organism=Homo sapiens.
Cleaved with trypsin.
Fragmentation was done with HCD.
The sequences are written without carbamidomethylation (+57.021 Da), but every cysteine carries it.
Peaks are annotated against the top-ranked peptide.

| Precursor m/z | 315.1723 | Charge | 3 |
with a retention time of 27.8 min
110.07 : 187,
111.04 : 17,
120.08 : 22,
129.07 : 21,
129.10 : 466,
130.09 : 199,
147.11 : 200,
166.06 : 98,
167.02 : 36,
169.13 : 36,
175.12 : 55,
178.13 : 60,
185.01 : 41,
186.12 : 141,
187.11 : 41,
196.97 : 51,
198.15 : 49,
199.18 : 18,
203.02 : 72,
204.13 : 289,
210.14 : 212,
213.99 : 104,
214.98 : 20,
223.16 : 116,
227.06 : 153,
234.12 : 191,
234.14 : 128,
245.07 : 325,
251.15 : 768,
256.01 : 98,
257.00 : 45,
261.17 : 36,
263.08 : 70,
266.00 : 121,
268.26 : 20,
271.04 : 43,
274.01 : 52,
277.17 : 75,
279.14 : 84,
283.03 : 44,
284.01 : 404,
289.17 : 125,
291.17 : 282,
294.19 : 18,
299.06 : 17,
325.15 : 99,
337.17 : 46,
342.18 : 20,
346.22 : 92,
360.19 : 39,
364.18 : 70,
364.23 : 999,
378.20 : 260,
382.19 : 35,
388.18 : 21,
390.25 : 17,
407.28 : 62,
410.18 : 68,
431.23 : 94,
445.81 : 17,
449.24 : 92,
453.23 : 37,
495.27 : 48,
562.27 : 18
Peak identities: 147.11 = y(1), 204.13 = y(2), 291.17 = y(3), 378.20 = y(4), 449.24 = y(5), 251.15 = b(2), 364.23 = b(3), 495.27 = b(4), 129.10 = y(1)-H2O, 130.09 = y(1)-NH3, 186.12 = y(2)-H2O, 187.11 = y(2)-NH3, 360.19 = y(4)-H2O, 431.23 = y(5)-H2O, 562.27 = y(6)-H2O, 346.22 = b(3)-H2O, 223.16 = a(2), 382.19 = internal HLM, 453.23 = internal HLMA, 110.07 = imm(H)
Suggested sequence: LHLMASSGK, firm
From protein: Intermembrane lipid transfer protein VPS13C (VPS13C, Q709C8)